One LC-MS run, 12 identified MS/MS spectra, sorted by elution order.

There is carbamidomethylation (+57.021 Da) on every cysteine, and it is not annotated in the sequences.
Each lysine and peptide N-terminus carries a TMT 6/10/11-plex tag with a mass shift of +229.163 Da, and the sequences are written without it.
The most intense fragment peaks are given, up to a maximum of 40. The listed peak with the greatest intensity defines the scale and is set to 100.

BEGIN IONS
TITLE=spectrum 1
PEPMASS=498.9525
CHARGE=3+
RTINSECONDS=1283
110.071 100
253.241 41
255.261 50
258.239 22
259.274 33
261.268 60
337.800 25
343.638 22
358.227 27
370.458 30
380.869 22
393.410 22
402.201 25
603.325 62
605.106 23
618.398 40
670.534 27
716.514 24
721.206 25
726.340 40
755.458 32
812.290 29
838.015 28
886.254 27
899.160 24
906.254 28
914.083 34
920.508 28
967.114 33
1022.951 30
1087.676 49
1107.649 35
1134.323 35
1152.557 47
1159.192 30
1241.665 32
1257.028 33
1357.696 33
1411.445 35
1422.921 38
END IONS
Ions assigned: 618.398 (y3 +ELK), 755.458 (y4 +H), 358.227 (b1 +Q), 603.325 (b4 +SGT), 110.071 (immonium H)
First choice: QSGTHHELK
Confidence: confident

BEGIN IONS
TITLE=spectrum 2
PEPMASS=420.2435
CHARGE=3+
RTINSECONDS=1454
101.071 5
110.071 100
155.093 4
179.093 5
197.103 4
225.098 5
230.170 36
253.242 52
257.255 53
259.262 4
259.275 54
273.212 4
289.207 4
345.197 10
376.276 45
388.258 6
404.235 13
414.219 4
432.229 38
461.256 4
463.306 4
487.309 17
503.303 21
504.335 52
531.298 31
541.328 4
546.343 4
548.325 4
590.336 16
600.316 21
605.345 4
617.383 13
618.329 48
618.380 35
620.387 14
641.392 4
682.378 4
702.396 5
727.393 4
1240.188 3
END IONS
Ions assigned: 376.276 (y1 +K), 504.335 (y2 +Q), 641.392 (y3 +H), 345.197 (b1 +D), 432.229 (b2 +S), 531.298 (b3 +V), 618.329 (b4 +S), 487.309 (y2-NH3), 414.219 (b2-H2O), 600.316 (b4-H2O), 404.235 (a2), 503.303 (a3), 590.336 (a4), 197.103 (internal-SH-CO), 225.098 (internal-SH), 101.071 (immonium Q), 110.071 (immonium H), 230.170 (cleaved tag)
First choice: DSVSHQK
Confidence: confident

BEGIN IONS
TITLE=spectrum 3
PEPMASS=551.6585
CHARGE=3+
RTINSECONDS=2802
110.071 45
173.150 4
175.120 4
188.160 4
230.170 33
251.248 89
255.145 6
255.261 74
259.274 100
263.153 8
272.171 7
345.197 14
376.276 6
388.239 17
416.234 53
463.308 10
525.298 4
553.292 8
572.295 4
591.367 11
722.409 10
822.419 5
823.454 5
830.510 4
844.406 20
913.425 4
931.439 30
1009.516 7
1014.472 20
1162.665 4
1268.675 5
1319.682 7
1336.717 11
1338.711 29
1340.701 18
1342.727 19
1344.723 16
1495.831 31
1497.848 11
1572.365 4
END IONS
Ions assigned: 376.276 (y1 +K), 463.308 (y2 +S), 591.367 (y3 +Q), 722.409 (y4 +M), 823.454 (y5 +T), 1009.516 (y7 +GE), 830.510 (b4), 230.170 (cleaved tag)
First choice: GKGETMQSK
Confidence: probable

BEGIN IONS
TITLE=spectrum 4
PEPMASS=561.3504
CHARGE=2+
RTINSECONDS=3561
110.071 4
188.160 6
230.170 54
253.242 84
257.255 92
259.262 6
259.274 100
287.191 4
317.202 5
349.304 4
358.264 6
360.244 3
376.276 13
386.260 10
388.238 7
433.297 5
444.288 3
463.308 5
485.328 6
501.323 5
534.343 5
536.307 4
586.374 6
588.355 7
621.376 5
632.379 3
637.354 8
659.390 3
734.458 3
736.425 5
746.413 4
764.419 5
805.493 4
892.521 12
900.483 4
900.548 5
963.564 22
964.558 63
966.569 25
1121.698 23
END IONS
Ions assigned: 376.276 (y1 +K), 463.308 (y2 +S), 534.343 (y3 +A), 621.376 (y4 +S), 734.458 (y5 +L), 805.493 (y6 +A), 317.202 (b1 +S), 388.238 (b2 +A), 501.323 (b3 +L), 588.355 (b4 +S), 659.390 (b5 +A), 746.413 (b6 +S), 358.264 (y1-H2O), 360.244 (a2), 1121.698 (precursor), 230.170 (cleaved tag)
First choice: SALSASK
Confidence: probable

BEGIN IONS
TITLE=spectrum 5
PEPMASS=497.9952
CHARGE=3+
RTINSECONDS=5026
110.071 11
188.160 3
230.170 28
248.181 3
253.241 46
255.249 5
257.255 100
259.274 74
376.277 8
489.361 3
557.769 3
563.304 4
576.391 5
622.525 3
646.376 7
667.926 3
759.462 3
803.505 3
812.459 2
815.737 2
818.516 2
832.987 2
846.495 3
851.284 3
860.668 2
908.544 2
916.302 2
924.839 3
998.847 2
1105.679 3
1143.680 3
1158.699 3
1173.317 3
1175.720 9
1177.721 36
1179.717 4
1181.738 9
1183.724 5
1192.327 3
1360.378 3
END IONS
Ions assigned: 376.277 (y1 +K), 489.361 (y2 +L), 576.391 (y3 +S), 818.516 (y5 +EL), 803.505 (b3 +SKE), 230.170 (cleaved tag)
First choice: SKELSLK
Confidence: probable

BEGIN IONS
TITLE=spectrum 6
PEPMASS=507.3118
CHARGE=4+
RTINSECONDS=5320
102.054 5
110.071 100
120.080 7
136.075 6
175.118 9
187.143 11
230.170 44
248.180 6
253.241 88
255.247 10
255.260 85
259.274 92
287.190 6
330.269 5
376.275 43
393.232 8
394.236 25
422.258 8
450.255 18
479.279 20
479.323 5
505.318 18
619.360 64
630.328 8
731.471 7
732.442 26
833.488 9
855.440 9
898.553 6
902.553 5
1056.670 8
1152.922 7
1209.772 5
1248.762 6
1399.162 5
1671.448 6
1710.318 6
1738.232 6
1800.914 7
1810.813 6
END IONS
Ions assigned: 376.275 (y1 +K), 505.318 (y2 +E), 619.360 (y3 +N), 732.442 (y4 +L), 833.488 (y5 +T), 1056.670 (b5), 102.054 (immonium E), 110.071 (immonium H), 230.170 (cleaved tag)
First choice: LKQVEHTLNEK
Confidence: confident

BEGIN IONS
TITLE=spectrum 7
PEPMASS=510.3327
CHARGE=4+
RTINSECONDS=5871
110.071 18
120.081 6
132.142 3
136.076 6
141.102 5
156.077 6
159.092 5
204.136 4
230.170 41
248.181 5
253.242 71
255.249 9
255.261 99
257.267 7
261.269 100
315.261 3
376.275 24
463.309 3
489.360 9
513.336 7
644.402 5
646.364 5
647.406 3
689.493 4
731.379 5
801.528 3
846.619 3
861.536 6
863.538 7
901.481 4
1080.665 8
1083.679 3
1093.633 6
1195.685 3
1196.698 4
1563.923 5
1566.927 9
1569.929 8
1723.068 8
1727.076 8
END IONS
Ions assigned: 376.275 (y1 +K), 846.619 (y3 +LK), 801.528 (b3 +KVD), 1093.633 (b5 +YE), 136.076 (immonium Y), 230.170 (cleaved tag)
First choice: KVDYEVLKK
Confidence: probable

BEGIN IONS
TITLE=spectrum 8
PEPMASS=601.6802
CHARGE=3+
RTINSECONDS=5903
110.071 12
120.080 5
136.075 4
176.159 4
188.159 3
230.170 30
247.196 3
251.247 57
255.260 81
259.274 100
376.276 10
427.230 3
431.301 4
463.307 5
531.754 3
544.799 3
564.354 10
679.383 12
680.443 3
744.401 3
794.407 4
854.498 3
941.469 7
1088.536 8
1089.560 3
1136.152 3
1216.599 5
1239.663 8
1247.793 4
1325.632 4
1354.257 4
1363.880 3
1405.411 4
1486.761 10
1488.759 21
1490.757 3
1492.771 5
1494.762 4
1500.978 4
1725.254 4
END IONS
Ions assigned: 376.276 (y1 +K), 463.307 (y2 +S), 564.354 (y3 +T), 679.383 (y4 +D), 794.407 (y5 +D), 941.469 (y6 +F), 1088.536 (y7 +F), 1216.599 (y8 +Q), 1239.663 (b6), 120.080 (immonium F), 230.170 (cleaved tag)
First choice: KQFFDDTSK
Confidence: confident

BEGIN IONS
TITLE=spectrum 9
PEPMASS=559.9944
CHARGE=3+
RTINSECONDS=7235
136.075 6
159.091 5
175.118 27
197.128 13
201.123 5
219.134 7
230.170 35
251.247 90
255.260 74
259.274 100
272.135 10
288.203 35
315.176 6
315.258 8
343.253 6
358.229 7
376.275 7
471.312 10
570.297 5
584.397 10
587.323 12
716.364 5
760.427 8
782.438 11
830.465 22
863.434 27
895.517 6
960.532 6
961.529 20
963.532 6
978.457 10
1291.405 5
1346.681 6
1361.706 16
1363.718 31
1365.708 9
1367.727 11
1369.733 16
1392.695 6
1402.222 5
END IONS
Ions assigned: 175.118 (y1 +R), 587.323 (y5), 716.364 (y6 +E), 863.434 (y7 +F), 978.457 (y8 +D), 343.253 (b1 +L), 272.135 (y2-NH3), 570.297 (y5-NH3), 315.258 (a1), 230.170 (cleaved tag)
First choice: LKDFENALNR
Confidence: confident

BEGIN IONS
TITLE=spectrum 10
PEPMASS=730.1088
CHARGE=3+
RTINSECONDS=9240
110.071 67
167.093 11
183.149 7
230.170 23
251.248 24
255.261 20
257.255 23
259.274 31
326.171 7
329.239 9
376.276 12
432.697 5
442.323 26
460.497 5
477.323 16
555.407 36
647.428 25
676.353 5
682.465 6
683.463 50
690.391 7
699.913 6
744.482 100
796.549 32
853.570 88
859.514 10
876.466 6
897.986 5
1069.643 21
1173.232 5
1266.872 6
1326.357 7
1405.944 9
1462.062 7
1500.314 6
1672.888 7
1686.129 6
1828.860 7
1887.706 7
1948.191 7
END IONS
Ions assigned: 376.276 (y1 +K), 477.323 (y2 +T), 647.428 (y4 +GL), 744.482 (y5 +P), 859.514 (y6 +D), 1069.643 (y8 +PL), 329.239 (b1 +V), 442.323 (b2 +L), 555.407 (b3 +I), 683.463 (b4 +Q), 796.549 (b5 +L), 853.570 (b6 +G), 326.171 (internal-PLD), 110.071 (immonium H), 230.170 (cleaved tag)
First choice: VLIQLGHEPLDPGLTK
Confidence: confident

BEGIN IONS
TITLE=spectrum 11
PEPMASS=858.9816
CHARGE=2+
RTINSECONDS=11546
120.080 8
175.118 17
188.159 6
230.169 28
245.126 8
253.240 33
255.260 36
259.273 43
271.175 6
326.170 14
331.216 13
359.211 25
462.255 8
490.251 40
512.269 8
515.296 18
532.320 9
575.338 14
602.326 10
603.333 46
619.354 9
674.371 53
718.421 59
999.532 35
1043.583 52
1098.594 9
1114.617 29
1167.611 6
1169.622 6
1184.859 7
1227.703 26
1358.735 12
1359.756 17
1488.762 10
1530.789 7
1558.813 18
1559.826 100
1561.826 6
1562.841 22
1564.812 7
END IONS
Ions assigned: 175.118 (y1 +R), 532.320 (y4 +PFI), 619.354 (y5 +S), 718.421 (y6 +V), 1043.583 (y9 +PLD), 1114.617 (y10 +A), 1227.703 (y11 +L), 1358.735 (y12 +M), 359.211 (b1 +E), 490.251 (b2 +M), 603.333 (b3 +L), 674.371 (b4 +A), 999.532 (b7 +PLD), 1098.594 (b8 +V), 271.175 (y2-NH3), 515.296 (y4-NH3), 602.326 (y5-NH3), 1167.611 (b9-H2O), 331.216 (a1), 462.255 (a2), 575.338 (a3), 245.126 (internal-PF), 326.170 (internal-PLD), 512.269 (internal-PLDVS), 120.080 (immonium F), 230.169 (cleaved tag)
First choice: EMLAPLDVSPFIR
Confidence: confident

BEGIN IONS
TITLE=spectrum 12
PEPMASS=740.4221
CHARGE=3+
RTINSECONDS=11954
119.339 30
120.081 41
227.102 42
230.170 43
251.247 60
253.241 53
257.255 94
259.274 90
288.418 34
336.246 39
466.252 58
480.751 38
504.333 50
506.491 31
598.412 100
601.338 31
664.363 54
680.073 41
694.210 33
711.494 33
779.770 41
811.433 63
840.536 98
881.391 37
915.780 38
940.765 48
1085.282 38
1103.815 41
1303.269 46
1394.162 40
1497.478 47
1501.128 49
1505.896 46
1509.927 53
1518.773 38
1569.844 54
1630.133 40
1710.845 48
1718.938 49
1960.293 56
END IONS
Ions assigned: 504.333 (y2 +QK), 664.363 (y3 +C), 811.433 (y4 +F), 598.412 (b4), 711.494 (b5 +L), 840.536 (b6 +E), 120.081 (immonium F), 230.170 (cleaved tag)
First choice: LAIALEPEAASIFCQK
Confidence: probable

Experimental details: Taxon: Mytilus galloprovincialis. Peptides were produced with trypsin as the protease. Instrument for these spectra: LTQ Orbitrap Elite.